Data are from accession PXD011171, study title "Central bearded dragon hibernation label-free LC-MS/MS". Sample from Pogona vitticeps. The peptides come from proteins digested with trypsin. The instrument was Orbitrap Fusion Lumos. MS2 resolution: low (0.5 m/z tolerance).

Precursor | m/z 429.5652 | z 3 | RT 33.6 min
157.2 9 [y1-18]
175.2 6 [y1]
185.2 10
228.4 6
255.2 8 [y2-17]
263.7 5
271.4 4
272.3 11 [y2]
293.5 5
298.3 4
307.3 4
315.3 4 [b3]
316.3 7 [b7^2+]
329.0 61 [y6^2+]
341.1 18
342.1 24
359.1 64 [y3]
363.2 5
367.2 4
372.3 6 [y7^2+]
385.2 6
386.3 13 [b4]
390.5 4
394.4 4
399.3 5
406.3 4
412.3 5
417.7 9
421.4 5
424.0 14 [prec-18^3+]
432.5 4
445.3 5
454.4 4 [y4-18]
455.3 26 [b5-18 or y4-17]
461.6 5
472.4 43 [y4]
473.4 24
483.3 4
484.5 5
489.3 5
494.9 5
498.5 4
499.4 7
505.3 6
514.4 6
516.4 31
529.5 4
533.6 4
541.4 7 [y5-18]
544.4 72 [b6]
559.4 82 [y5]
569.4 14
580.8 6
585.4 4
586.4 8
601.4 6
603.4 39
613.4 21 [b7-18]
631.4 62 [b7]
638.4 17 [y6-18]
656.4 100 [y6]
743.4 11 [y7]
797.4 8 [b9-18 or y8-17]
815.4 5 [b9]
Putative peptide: RSAASASPSLSPR (confidence 0.99)
Mods: none
Calculated mass: 1285.6739 Da
Error: -0.1 ppm
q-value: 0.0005
Protein: Auxilin isoform X1 (DNAJC6, A0A6J0UR43)
Protein positions: 660-672
Order not fixed by the main ion series: R1-A3, S5-A6